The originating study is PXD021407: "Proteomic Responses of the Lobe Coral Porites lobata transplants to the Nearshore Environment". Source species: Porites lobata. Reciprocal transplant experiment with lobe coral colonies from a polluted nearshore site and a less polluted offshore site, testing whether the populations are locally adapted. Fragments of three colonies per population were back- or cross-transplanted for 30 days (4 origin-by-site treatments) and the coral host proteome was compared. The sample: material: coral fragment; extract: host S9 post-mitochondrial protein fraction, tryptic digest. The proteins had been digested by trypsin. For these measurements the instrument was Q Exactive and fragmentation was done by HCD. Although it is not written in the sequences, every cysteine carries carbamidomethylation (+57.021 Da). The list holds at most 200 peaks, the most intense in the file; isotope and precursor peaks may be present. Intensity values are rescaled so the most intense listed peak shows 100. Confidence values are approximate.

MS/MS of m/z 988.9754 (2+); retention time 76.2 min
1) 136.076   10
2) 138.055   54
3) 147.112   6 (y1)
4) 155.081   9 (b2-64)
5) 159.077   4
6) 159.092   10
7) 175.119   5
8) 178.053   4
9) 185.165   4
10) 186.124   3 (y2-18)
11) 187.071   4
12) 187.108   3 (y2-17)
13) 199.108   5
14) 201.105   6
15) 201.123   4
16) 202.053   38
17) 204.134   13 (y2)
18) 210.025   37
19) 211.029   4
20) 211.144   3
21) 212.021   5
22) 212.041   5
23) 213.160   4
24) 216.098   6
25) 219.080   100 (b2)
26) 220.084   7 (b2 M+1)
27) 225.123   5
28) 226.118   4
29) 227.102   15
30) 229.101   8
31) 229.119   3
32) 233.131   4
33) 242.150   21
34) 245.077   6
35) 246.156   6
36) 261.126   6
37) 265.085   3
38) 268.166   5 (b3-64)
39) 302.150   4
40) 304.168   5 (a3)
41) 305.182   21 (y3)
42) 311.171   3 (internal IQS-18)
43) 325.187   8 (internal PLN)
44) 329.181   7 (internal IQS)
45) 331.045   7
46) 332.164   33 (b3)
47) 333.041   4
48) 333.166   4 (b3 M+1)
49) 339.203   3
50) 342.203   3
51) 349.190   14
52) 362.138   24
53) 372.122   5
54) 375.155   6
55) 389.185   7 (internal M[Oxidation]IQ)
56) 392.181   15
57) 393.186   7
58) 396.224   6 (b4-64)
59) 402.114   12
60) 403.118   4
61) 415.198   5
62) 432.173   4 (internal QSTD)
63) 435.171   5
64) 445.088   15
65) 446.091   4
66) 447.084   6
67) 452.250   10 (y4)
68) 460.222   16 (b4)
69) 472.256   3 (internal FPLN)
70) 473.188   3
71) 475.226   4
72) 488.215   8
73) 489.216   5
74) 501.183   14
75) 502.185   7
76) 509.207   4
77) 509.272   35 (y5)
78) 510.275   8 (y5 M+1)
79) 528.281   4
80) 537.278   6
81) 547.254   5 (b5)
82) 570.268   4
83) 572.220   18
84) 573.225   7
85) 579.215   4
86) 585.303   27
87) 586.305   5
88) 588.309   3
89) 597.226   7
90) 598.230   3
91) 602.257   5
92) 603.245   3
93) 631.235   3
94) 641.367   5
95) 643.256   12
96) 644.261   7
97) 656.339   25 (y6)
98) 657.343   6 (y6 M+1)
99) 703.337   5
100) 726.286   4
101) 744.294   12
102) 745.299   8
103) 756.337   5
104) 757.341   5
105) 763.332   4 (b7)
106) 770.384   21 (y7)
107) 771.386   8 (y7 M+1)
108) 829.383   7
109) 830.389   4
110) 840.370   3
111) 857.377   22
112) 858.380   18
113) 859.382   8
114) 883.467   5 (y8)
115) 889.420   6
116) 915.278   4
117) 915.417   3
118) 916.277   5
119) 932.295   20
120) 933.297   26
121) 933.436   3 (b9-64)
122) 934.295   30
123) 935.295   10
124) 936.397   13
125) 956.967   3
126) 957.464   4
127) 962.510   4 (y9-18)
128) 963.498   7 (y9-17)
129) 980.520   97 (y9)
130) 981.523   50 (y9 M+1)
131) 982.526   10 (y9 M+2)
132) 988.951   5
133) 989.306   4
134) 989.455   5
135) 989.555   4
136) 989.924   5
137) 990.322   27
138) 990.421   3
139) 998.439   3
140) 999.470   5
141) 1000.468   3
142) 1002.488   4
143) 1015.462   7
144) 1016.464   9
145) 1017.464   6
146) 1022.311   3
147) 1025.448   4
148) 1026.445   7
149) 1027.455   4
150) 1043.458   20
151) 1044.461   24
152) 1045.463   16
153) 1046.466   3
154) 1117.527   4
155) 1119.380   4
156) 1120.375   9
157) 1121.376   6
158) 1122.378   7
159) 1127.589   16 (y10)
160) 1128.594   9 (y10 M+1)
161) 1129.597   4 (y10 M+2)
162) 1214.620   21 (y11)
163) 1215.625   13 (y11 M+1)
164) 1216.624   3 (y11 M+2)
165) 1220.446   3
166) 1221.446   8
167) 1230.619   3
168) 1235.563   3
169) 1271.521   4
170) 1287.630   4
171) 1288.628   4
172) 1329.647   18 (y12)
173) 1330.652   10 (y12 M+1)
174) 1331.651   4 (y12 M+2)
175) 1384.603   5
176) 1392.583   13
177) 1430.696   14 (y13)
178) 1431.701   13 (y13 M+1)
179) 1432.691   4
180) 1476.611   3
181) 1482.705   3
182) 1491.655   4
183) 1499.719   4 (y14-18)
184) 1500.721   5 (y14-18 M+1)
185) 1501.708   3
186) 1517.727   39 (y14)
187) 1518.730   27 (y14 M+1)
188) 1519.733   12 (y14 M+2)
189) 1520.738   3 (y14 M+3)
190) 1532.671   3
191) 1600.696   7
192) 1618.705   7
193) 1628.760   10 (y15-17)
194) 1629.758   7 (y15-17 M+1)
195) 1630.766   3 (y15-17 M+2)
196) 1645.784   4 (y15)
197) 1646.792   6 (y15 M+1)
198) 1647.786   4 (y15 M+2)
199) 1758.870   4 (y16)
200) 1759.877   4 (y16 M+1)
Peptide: AM[Oxidation]IQSTDSFPLNFGFTGK (high)
Mods: oxidation on M2 | Calculated mass: 1975.9350 Da | Mass error: +0.6 ppm | Bond coverage: 16 of 17 | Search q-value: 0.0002 | Protein: Urease (PLOB_00039705, A0ABN8MXF7) | Location: 450-467 | Observed mass: 1975.936 Da